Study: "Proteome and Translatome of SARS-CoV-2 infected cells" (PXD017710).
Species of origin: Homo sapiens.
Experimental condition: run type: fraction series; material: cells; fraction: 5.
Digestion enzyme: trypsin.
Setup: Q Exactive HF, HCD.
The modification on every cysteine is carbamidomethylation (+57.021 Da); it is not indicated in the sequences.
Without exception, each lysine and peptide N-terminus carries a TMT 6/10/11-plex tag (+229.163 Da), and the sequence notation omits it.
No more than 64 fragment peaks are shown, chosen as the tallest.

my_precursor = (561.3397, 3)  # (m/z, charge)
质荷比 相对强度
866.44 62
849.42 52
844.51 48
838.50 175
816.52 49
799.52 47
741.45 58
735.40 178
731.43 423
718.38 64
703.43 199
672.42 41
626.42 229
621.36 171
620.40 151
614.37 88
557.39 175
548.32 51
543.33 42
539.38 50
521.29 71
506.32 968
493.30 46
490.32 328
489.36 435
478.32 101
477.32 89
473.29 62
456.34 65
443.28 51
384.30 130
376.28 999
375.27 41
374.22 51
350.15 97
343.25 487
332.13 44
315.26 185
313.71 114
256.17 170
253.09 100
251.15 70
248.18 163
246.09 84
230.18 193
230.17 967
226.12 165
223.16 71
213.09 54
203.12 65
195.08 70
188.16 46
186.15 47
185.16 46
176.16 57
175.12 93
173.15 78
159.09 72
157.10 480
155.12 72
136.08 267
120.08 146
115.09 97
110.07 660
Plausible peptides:
1. IYPQIPDHLK - very high
Elemental formula: C74[13C]8H130N16[15N]2O19; Precursor mass error: +0.2 ppm; Explained intensity: 63%; Cleavages seen: 8 of 9; Order not fixed by the main ion series: P3-Q4
Fragment ions: {"110.07": "imm(H)", "136.08": "imm(Y)", "213.09": "internal PD", "223.16": "internal HL-CO", "226.12": "internal PQ", "230.17": "tag ion", "251.15": "internal HL", "253.09": "internal DH", "313.71": "y3(2+)", "315.26": "a1", "343.25": "b1", "350.15": "internal PDH", "376.28": "y1", "478.32": "a2", "489.36": "y2", "506.32": "b2", "626.42": "y3", "703.43": "a4", "731.43": "b4", "741.45": "y4", "816.52": "a5", "838.50": "y5", "844.51": "b5"}